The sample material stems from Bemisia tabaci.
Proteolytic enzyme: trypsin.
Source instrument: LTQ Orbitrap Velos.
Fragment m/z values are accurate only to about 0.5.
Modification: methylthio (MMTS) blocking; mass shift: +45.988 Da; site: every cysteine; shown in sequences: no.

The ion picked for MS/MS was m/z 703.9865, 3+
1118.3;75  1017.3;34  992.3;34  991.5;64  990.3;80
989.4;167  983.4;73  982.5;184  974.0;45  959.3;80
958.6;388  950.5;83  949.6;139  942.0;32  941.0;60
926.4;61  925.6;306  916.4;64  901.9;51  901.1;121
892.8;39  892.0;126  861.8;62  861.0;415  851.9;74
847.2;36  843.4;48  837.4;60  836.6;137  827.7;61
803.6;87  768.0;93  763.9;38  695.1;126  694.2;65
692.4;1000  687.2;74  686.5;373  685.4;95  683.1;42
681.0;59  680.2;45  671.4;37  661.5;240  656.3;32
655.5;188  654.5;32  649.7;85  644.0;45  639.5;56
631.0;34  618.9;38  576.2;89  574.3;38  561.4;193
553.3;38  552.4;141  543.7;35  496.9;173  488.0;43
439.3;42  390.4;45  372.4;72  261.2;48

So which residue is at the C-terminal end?
Lysine, K.

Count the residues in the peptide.
Peptide length = 18 residues.

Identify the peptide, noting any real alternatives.
GHDEHKGLDEHRGHDENK
Certainty: near certain, 99%

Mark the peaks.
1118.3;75 [n/a]  1017.3;34 [n/a]  992.3;34 [n/a]  991.5;64 [n/a]  990.3;80 [b9 isotope]
989.4;167 [b9]  983.4;73 [n/a]  982.5;184 [b17^2]  974.0;45 [n/a]  959.3;80 [n/a]
958.6;388 [y16^2]  950.5;83 [n/a]  949.6;139 [y16-18^2]  942.0;32 [n/a]  941.0;60 [n/a]
926.4;61 [n/a]  925.6;306 [b16^2]  916.4;64 [n/a]  901.9;51 [n/a]  901.1;121 [y15^2]
892.8;39 [n/a]  892.0;126 [y15-18^2]  861.8;62 [n/a]  861.0;415 [b15^2]  851.9;74 [n/a]
847.2;36 [n/a]  843.4;48 [n/a]  837.4;60 [n/a]  836.6;137 [y14^2]  827.7;61 [n/a]
803.6;87 [b14^2]  768.0;93 [y13^2]  763.9;38 [n/a]  695.1;126 [y12-18^2]  694.2;65 [n/a]
692.4;1000 [n/a]  687.2;74 [b6-17]  686.5;373 [n/a]  685.4;95 [y17^3]  683.1;42 [n/a]
681.0;59 [n/a]  680.2;45 [n/a]  671.4;37 [n/a]  661.5;240 [n/a]  656.3;32 [n/a]
655.5;188 [b17^3]  654.5;32 [n/a]  649.7;85 [n/a]  644.0;45 [n/a]  639.5;56 [n/a]
631.0;34 [n/a]  618.9;38 [y10^2]  576.2;89 [b5]  574.3;38 [n/a]  561.4;193 [y9^2]
553.3;38 [n/a]  552.4;141 [n/a]  543.7;35 [n/a]  496.9;173 [y8^2]  488.0;43 [n/a]
439.3;42 [b4]  390.4;45 [y3]  372.4;72 [n/a]  261.2;48 [y2]

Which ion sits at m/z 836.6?
Peak m/z 836.6 -> y14^2: the last 14 residues (HKGLDEHRGHDENK), charge 2+.

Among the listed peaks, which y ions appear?
y2, y3, y8, y9, y10, y13, y14, y15, y16 and y17.